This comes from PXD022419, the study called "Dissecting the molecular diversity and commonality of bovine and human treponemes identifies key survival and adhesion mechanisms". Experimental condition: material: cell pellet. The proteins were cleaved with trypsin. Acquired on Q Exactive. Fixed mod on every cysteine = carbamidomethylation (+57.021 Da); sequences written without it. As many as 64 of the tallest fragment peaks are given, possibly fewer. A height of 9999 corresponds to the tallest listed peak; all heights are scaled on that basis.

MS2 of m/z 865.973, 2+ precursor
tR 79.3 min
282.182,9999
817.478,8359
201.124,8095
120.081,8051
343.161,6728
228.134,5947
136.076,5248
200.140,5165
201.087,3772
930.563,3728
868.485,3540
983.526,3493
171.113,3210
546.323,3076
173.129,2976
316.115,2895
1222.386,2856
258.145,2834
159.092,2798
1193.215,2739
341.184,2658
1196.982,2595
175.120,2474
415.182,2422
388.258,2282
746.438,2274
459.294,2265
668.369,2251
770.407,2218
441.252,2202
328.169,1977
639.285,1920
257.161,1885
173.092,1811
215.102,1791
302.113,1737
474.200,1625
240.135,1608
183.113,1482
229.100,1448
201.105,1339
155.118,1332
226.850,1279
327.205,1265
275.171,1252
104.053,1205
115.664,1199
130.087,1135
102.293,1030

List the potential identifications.
LSVAEDWIASLSALQK, probability 99%

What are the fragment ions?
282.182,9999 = b3-18
817.478,8359 = y8
201.124,8095 = b2
120.081,8051 = ?
343.161,6728 = ?
228.134,5947 = ?
136.076,5248 = ?
200.140,5165 = ?
201.087,3772 = ?
930.563,3728 = y9
868.485,3540 = ?
983.526,3493 = ?
171.113,3210 = ?
546.323,3076 = y5
173.129,2976 = a2
316.115,2895 = internal-AED
1222.386,2856 = ?
258.145,2834 = y2-17
159.092,2798 = Imm-W
1193.215,2739 = ?
341.184,2658 = ?
1196.982,2595 = ?
175.120,2474 = ?
415.182,2422 = internal-VAED
388.258,2282 = y3
746.438,2274 = y7
459.294,2265 = y4
668.369,2251 = ?
770.407,2218 = ?
441.252,2202 = ?
328.169,1977 = ?
639.285,1920 = ?
257.161,1885 = y2-18
173.092,1811 = ?
215.102,1791 = ?
302.113,1737 = ?
474.200,1625 = ?
240.135,1608 = ?
183.113,1482 = b2-18
229.100,1448 = ?
201.105,1339 = ?
155.118,1332 = ?
226.850,1279 = ?
327.205,1265 = ?
275.171,1252 = y2
104.053,1205 = ?
115.664,1199 = ?
130.087,1135 = y1-17
102.293,1030 = ?

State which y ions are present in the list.
y2, y3, y4, y5, y7, y8 and y9.

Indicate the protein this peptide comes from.
Paraslipin (FUT82_15250, A0A0B7GXI6, Treponema phagedenis), residues 268 to 283.